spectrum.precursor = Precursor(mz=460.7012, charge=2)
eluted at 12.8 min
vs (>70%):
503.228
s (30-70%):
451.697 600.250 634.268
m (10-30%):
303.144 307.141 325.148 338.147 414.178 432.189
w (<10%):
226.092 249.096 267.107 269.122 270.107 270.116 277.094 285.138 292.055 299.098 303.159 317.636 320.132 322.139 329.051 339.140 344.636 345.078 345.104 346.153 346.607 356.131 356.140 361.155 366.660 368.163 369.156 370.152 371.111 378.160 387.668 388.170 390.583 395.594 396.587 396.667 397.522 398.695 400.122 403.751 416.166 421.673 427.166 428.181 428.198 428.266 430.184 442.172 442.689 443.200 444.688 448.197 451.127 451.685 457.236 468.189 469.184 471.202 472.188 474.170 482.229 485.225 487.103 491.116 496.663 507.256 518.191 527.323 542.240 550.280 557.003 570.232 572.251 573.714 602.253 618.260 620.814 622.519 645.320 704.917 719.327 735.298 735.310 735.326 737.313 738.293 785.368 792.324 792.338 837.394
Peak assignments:
y2 +HF: 303.144
y3 +E: 432.189
y4 +A: 503.228
y5 +M: 634.268
y5(2+): 317.636
y6 +T: 735.310
y6(2+): 368.163
y7 +G: 792.338
y7(2+): 396.667
b6: 618.260
b7(2+) +H: 378.160
y2-H2O: 285.138
y3-H2O: 414.178
y7-H2O(2+): 387.668
b3-H2O: 269.122
b3-NH3: 270.107
b5-H2O: 471.202
b5-NH3: 472.188
b6-H2O: 600.250
b7-H2O: 737.313
b7-NH3: 738.293
b7-H2O(2+): 369.156
p-H2O(2+): 451.697
AEH internal: 338.147
GTMA internal: 361.155
Rank 1: QGTMAEHF
Estimated probability: 99%
Error: +2.2 ppm
Explained intensity: 58%
Bond coverage: 7 of 7
Taxon: Mus musculus
Neutral mass: 919.388 Da
Order not shown by the fragments: none

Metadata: Sample species: Mus musculus. The sample: material: plasma; extract: endogenous peptide extract. The peptides were not produced by a protease digestion step. Mass spectrometer used: timsTOF HT.